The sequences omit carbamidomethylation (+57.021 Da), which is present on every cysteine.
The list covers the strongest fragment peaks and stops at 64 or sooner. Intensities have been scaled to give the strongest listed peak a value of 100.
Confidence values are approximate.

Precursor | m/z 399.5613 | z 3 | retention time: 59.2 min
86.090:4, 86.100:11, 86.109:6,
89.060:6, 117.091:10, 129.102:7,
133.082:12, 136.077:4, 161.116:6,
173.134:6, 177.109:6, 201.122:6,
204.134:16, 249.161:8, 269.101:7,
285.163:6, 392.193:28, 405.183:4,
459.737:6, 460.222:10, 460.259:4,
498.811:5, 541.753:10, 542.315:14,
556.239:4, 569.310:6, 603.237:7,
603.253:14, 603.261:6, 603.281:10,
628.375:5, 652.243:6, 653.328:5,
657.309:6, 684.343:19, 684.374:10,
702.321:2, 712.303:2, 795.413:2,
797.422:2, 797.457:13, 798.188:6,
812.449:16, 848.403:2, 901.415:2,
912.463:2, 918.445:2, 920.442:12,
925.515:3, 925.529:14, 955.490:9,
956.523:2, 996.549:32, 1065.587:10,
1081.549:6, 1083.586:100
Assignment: ISAIKDEHRK
Probability correct: 99%
Chemical formula: C51H89N17O16
Calculated mass: 1195.6673 Da
Mass error: -4.4 ppm
Bonds covered: 6 of 9
Measured neutral mass: 1195.662 Da
Peak annotations: 569.31 y4, 285.16 y4++, 684.34 y5, 812.45 y6, 925.52 y7, 996.55 y8, 1083.59 y9, 201.12 b2, 628.38 b6, 129.10 y1-H2O, 795.41 y6-NH3, 1065.59 y9-H2O

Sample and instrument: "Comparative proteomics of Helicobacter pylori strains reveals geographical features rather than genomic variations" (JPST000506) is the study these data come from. Experimental condition: organism: Helicobacter pylori. Proteolytic enzyme: trypsin.